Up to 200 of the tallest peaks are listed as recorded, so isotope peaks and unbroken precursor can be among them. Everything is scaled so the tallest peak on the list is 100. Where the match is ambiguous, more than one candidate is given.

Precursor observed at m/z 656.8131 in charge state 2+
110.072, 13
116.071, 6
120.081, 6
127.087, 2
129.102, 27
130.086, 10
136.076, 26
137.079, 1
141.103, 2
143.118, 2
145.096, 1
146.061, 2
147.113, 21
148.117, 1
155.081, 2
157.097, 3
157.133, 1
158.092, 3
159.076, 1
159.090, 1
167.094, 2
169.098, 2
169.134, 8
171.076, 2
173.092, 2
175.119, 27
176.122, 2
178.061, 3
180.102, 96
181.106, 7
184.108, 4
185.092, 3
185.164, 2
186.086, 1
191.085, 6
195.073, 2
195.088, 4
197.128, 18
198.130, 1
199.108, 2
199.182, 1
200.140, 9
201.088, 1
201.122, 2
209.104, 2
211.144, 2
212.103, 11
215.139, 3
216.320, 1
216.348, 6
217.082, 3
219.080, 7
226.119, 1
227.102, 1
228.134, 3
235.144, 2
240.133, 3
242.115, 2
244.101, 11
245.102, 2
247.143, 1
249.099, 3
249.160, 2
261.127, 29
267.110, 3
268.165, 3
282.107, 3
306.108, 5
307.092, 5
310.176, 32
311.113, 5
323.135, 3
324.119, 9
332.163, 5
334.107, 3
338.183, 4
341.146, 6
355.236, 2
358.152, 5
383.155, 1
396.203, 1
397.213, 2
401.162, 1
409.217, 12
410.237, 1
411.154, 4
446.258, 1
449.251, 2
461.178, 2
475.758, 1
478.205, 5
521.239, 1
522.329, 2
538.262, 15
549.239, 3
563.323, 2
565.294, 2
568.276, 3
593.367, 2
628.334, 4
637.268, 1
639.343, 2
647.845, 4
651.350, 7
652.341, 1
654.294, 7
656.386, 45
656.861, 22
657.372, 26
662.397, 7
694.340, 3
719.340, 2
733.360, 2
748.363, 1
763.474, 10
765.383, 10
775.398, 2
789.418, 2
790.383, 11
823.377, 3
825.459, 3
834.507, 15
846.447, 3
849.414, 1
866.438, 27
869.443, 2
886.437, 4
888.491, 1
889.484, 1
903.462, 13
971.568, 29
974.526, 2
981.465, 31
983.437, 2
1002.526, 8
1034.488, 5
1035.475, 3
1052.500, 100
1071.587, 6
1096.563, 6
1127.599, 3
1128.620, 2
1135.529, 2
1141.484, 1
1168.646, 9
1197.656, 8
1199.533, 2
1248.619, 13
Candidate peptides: {"LM[+15.9949]ADTNLEAYR": "99%"}
Modified residues: oxidation on M2 | Formula: C55H89N15O20S | Monoisotopic mass: 1311.6129 Da | Precursor mass error: -1.0 ppm | Matched intensity: 32% | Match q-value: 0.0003 | Measured neutral mass: 1311.612 Da | Residues whose order the peaks leave open: none
Fragment ions:
136.076	imm Y
137.079	imm Y 13C
158.092	y1-NH3
175.119	y1
176.122	y1 13C
197.128	b2-CH4SO
198.130	b2-CH4SO 13C
261.127	b2
268.165	b3-CH4SO
332.163	b3
334.107	internal-M[+15.9949]AD
338.183	y2
409.217	y3
521.239	y4-NH3
538.262	y4
651.350	y5
748.363	y6-NH3
765.383	y6
849.414	y7-NH3
866.438	y7
981.465	y8
1034.488	y9-H2O
1035.475	y9-NH3
1052.500	y9
1199.533	y10

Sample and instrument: Sample organism: Brachypodium distachyon. The sample was digested using trypsin. The spectra were recorded on Q Exactive HF. Fragment m/z values are singly charged equivalents where a charge could be assigned, and as recorded otherwise.